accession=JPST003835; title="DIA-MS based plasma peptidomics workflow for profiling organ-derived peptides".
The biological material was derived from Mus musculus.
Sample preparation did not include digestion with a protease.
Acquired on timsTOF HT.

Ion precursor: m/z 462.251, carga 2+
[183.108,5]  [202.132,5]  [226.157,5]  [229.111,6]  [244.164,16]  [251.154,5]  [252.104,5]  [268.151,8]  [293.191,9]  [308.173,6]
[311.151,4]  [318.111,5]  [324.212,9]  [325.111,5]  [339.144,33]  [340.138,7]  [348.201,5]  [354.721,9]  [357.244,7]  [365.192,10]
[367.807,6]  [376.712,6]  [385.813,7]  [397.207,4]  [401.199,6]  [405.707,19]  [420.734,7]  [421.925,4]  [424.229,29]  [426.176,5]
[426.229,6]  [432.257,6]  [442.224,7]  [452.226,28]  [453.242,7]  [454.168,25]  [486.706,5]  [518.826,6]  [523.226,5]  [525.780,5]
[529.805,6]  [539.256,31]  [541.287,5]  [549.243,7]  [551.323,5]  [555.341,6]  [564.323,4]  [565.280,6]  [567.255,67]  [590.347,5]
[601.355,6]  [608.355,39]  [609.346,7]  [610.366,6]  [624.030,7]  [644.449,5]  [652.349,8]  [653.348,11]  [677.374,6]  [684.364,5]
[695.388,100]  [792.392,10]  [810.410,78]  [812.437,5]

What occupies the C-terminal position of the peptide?
Lysine, symbol K.

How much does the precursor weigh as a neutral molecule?
922.487 Da, found by subtracting 1.00728 from the m/z and multiplying the difference by 2.

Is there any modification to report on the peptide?
No, there is none to report.

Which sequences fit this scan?
LDSGGHLPK (prob. 0.99)

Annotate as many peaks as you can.
695.388	y7
810.410	y8
567.255	b6
608.355	y6
339.144	internal SGGH
539.256	a6
405.707	y8^2
244.164	y2
365.192	internal GGHL
792.392	y8-H2O
453.242	precursor-H2O^2
357.244	y3
549.243	b6-H2O
677.374	y7-H2O
308.173	internal GHL
348.201	y7^2
226.157	y2-H2O
551.323	y5